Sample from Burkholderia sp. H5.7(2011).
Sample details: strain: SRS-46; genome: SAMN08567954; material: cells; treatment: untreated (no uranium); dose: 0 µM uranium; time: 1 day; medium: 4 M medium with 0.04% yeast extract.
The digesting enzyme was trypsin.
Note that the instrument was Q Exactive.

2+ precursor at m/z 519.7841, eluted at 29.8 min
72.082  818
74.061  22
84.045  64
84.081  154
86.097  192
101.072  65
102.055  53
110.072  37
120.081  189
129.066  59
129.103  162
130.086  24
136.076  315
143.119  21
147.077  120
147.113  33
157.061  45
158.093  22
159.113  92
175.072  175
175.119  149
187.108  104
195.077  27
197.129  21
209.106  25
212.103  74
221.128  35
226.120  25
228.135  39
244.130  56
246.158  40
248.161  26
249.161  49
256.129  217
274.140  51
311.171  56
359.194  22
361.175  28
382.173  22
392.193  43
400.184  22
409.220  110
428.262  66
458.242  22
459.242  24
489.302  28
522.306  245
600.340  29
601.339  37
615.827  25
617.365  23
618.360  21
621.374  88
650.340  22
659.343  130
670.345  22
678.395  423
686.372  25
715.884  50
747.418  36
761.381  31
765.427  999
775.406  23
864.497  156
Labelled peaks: 175.119 [y1 +R], 246.158 [y2 +A], 409.220 [y3 +Y], 522.306 [y4 +L], 621.374 [y5 +V], 678.395 [y6 +G], 765.427 [y7 +S], 864.497 [y8 +V], 175.072 [b2 +SS], 274.140 [b3 +V], 361.175 [b4 +S], 158.093 [y1-NH3], 392.193 [y3-NH3], 747.418 [y7-H2O], 157.061 [b2-H2O], 256.129 [b3-H2O], 400.184 [b5-H2O], 775.406 [b8-H2O], 147.077 [a2], 159.113 [internal-SV-CO], 187.108 [internal-SV], 226.120 [internal-VSG-H2O], 244.130 [internal-VSG], 72.082 [imm(V)], 86.097 [imm(L/I)], 136.076 [imm(Y)]
Peptide candidates:
1) SSVSGVLYAR [99%]
PTMs: none; Chemical formula: C45H75N13O15; Error: +3.0 ppm; Share of listed intensity explained: 71%; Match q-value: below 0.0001; Measured neutral mass: 1037.554 Da; Order not shown by the fragments: none